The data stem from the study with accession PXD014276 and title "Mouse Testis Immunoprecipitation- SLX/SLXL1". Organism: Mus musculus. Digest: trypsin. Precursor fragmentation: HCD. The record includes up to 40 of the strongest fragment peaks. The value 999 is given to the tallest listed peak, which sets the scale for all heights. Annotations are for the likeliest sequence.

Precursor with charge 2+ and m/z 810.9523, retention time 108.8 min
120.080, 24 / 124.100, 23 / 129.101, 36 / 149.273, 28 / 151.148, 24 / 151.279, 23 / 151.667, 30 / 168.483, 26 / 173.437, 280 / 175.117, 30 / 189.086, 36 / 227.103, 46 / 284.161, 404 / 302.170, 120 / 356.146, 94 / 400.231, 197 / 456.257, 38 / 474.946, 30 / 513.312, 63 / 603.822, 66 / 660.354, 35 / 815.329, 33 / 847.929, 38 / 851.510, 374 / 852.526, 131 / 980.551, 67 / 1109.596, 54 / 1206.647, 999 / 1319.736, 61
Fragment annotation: 175.117 (y1+) | 400.231 (y3+) | 513.312 (y4+) | 851.510 (y7+) | 980.551 (y8+) | 1109.596 (y9+) | 1206.647 (y10+) | 603.822 (y10++) | 1319.736 (y11+) | 189.086 (b2+) | 302.170 (b3+) | 284.161 (b3-H2O+) | 227.103 (int PE) | 356.146 (int PEE)
Match: STILPEEPQIIPQR (almost certain, 99%)
Mods: none
Molecular formula: C72H121N19O23
Error: +1.1 ppm
Intensity explained: 77%
Cleavages seen: 9 of 13
Taxon: Mus musculus
Order not shown by the fragments: S1-T2, P8-I10, P12-Q13